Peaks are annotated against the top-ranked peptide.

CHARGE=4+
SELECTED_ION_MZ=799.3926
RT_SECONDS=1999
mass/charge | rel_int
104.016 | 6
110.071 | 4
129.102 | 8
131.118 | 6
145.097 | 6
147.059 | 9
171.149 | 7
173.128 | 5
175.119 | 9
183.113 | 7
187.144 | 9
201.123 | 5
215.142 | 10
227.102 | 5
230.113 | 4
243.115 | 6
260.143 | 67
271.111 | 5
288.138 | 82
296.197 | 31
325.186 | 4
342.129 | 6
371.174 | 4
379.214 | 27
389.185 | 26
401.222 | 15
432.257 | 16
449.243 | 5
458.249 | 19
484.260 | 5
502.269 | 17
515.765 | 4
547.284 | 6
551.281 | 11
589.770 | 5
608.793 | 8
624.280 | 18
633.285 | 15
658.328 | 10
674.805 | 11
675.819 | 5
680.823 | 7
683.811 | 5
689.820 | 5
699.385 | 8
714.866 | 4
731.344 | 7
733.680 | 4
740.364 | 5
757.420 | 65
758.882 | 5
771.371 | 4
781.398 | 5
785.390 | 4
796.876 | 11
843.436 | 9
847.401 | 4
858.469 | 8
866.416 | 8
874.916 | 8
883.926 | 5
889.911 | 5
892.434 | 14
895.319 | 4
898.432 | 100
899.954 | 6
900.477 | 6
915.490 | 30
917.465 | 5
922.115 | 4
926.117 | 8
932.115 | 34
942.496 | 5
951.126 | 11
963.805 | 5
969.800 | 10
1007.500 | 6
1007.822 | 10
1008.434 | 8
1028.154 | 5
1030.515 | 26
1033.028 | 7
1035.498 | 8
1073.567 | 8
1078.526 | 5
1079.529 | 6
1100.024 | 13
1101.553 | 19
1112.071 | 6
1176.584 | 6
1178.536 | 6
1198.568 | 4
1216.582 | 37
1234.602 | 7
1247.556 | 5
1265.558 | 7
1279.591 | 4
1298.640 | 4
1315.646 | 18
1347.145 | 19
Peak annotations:
y1 175.119
y3 432.257
y4 547.284
y6 757.420
y6(2+) 379.214
y7 858.469
y8 915.490
y8(2+) 458.249
y9 1030.515
y9(2+) 515.765
y10 1101.553
y10(2+) 551.281
y11 1216.582
y11(2+) 608.793
y12 1315.646
y12(2+) 658.328
y13(2+) 714.866
y16(2+) 843.436
y19(2+) 1033.028
y21(2+) 1112.071
y22(2+) 1176.584
y25(2+) 1347.145
y25(3+) 898.432
y26(3+) 932.115
b2 288.138
b3 401.222
b4 502.269
b16(2+) 883.926
y8-H2O(2+) 449.243
y11-H2O 1198.568
b4-H2O 484.260
b16-H2O(2+) 874.916
a2 260.143
internal LS-CO 173.128
internal LS-H2O 183.113
internal LS 201.123
internal PE 227.102
internal PED 342.129
internal C[Propionamide]LT-H2O 371.174
internal C[Propionamide]LT 389.185
imm. H 110.071
Sequence: IC[Propionamide]LTPEDEGTHELGLSIVDADGTPLDKER, likely
Observed mass: 3193.541 Da

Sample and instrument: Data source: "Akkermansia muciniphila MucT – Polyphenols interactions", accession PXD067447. The sample is from Akkermansia muciniphila ATCC BAA-835. Sample details: strain: MucT (ATCC BAA-835); material: cells; medium: basal medium; treatment: vehicle control; time: 12 h. The proteins were cleaved with trypsin. Acquisition details: instrument Orbitrap Exploris 480, fragmentation HCD.